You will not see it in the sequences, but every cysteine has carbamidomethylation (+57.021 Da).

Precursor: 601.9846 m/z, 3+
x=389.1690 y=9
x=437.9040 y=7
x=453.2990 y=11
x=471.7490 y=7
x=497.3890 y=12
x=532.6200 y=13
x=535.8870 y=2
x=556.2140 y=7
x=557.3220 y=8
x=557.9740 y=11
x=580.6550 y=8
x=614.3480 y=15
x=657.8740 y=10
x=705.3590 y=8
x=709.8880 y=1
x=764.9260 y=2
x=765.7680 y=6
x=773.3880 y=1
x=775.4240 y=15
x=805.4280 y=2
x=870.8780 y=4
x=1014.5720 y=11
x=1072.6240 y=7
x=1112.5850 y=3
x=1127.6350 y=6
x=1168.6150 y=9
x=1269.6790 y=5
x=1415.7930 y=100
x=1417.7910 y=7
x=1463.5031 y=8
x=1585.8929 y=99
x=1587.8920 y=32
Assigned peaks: y(9) (1014.57); y(11)^2+ (614.35); y(12)^2+ (657.87); y(13) (1415.79); y(14)^2+ (764.93); y(15) (1585.89); precursor-64^3+ (580.66)
Proposed peptide: AM(ox)GITSGRLQELGLVDK - 90%
Modifications: oxidation on M2 | Molecular formula: C76H134N22O26S | Calculated monoisotopic mass: 1802.9560 Da | Explained intensity: 55% | Bond coverage: 6 of 16 | Observed mass: 1802.932 Da | Order not shown by the fragments: A1-M2, G7-R8, L9-K17

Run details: The proteins were cleaved with trypsin. Instrument used: timsTOF Pro.